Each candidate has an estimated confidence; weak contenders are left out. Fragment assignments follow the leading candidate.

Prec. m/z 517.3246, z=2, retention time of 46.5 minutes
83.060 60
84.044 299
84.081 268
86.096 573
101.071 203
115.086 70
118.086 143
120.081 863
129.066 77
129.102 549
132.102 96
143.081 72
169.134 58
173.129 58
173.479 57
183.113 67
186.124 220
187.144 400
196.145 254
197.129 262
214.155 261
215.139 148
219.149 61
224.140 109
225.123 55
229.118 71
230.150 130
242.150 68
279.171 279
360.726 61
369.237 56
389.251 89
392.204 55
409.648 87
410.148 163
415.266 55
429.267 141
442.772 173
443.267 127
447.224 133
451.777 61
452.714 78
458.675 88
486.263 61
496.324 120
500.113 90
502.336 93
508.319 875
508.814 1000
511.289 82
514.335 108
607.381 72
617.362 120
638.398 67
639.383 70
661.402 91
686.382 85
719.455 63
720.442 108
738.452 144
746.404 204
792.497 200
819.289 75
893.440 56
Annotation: 132.102: y1 +L, 279.171: y2 +F, 607.381: y5 +TKV, 792.497: y7 +GK, 242.150: b2 +QL, 451.777: b8(2+), 224.140: b2-H2O, 225.123: b2-NH3, 511.289: b5-NH3, 638.398: b6-H2O, 639.383: b6-NH3, 738.452: b7-NH3, 369.237: b7-H2O(2+), 442.772: b8-H2O(2+), 443.267: b8-NH3(2+), 101.071: a1, 214.155: a2, 508.319: parent-H2O(2+), 508.814: parent-NH3(2+), 186.124: int. GK, 230.150: int. KT, 415.266: int. GKTK, 84.044: immonium Q-NH3, 84.081: immonium K-NH3, 86.096: immonium L/I, 120.081: immonium F
Putative IDs:
1. QLGKTKVFL | leaning
2. QIGKTKVFL | doubtful
These differ only by I and L, which have the same mass.
Observed mass: 1032.635 Da
Probable co-eluting peptide: AAM[Oxidation]EDLTRL (2+, m/z 518.26): 143.081: b2, 389.251: y3, 502.336: y4, 617.362: y5, 746.404: y6, 893.440: y7

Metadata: Material from Homo sapiens was analysed. Sample details: run type: fraction series; strain: SK-N-MC expressing HLA-A*02:01; material: cells; health: Ewing sarcoma; treatment: interferon gamma; dose: 100 IU/mL; time: 24 h; extract: HLA class I peptides (bb7.2 immunoprecipitation); fraction: 1. Digestion: none; peptides measured without protease treatment. Spectra were recorded on Orbitrap Fusion using HCD fragmentation.